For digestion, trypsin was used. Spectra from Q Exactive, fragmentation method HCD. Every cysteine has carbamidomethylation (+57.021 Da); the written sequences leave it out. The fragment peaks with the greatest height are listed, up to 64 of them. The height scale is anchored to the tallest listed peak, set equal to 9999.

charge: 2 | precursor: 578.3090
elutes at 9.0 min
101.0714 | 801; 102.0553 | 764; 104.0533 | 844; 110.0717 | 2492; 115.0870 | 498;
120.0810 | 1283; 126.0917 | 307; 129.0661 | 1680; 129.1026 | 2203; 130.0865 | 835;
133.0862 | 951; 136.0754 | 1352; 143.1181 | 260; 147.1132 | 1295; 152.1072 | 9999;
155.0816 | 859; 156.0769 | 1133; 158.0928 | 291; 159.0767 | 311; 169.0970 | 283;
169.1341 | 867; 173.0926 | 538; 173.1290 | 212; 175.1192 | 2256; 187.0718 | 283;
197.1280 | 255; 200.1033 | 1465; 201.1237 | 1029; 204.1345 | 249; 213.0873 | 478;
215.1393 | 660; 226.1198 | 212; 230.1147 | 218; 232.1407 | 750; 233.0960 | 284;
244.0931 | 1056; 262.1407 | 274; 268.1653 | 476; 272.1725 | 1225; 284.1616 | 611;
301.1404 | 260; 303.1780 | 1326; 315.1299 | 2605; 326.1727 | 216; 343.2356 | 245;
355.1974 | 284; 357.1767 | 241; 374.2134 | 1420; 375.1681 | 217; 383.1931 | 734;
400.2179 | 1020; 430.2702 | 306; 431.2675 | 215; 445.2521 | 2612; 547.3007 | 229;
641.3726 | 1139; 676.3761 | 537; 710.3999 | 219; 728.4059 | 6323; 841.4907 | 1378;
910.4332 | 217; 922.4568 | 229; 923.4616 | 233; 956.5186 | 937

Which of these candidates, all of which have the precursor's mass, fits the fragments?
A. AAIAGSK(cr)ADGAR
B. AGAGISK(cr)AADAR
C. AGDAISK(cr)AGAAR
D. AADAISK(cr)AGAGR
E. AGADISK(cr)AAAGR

AGADISK(cr)AAAGR, listed as E. Per candidate, the matched b and y ions number 2 for A, 4 for B, 9 for C, 3 for D and 12 for E.

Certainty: high
Peak labels: 728.4059 = y(7), 445.2521 = y(5), 315.1299 = b(4), 175.1192 = y(1), 129.0661 = b(2), 200.1033 = b(3), 374.2134 = y(4), 841.4907 = y(8), 303.1780 = y(3), 641.3726 = y(6), 244.0931 = int. GAD, 956.5186 = y(9), 101.0714 = a(2), 232.1407 = y(2), 383.1931 = b(8)-NH3^2+, 158.0928 = y(1)-NH3, 355.1974 = int. SK(cr)A, 357.1767 = int. GADI, 710.3999 = y(7)-H2O